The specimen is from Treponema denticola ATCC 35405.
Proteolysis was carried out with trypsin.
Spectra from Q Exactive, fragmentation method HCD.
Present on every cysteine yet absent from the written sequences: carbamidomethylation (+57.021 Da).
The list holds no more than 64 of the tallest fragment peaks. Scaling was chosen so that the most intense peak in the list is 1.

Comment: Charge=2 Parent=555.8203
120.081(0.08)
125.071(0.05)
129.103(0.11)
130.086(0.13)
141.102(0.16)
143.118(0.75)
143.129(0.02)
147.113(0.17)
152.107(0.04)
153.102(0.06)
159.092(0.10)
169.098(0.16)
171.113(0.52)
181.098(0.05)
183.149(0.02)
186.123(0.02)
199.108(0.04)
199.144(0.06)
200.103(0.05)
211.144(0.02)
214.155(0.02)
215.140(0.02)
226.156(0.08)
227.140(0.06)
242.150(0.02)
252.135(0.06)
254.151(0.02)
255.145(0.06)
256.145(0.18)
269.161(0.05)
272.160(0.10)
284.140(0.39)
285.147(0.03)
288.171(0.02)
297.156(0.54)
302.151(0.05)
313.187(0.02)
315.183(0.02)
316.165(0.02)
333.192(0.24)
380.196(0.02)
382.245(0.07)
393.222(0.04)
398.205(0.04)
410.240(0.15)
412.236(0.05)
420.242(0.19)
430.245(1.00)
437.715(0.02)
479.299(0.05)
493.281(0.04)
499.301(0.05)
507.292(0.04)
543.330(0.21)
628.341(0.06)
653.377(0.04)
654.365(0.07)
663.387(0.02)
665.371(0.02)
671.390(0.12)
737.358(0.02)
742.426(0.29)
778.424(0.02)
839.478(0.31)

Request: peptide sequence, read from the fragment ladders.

At charge 2+, a precursor m/z of 555.8203 gives a neutral mass of 1109.626 Da.

Reading from the C-terminal end, the y series starts at water plus a proton (19.018):
y1 147.113: +128.095 = K
y2 333.192: +186.079 = W
y3 430.245: +97.053 = P
y4 543.330: +113.085 = L/I
y5 671.390: +128.060 = Q
y6 742.426: +71.036 = A
y7 839.478: +97.052 = P
Last y ion to whole peptide (MH+): 271.16 = an unassigned stretch

b series from the N-terminal end, starting value H+ (1.007):
b2 171.113: +170.106 = a gap that fits A + V, or G + L/I (order open)
b3 272.160: +101.047 = T

The steps fix (170.106 Da)TPAQLPWK, where a mass stands for residues that they leave open. Each L may be isoleucine.

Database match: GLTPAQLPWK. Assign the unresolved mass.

170.106 Da is GL, whose residues add up to 170.106.
The peptide's calculated mass is 1109.623 Da.

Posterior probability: 0.99
Fragment ions:
y1	147.11
y2	333.19
y3	430.25
y4	543.33
y5	671.39
y6	742.43
y7	839.48
y7++	420.24
b2	171.11
b3	272.16
y1-H2O	129.10
y1-NH3	130.09
y2-H2O	315.18
y2-NH3	316.17
y3-H2O	412.24
y5-NH3	654.37
b2-H2O	153.10
b3-H2O	254.15
b7-H2O	663.39
a2	143.12
PA-CO internal	141.10
PA internal	169.10
TP-H2O internal	181.10
LP-CO internal	183.15
TP internal	199.11
AQ internal	200.10
LP internal	211.14
QL-CO internal	214.16
LT internal	215.14
QL internal	242.15
PW-CO internal	256.15
PW internal	284.14
PAQ internal	297.16
AQL internal	313.19
TPAQ internal	398.21
PAQL internal	410.24
PAQLP internal	507.29
Imm-W	159.09
Probable second peptide in the scan: ALAHITGGGFIENIPR (3+), giving b4 393.22, y4 499.30, y5 628.34, b9 778.42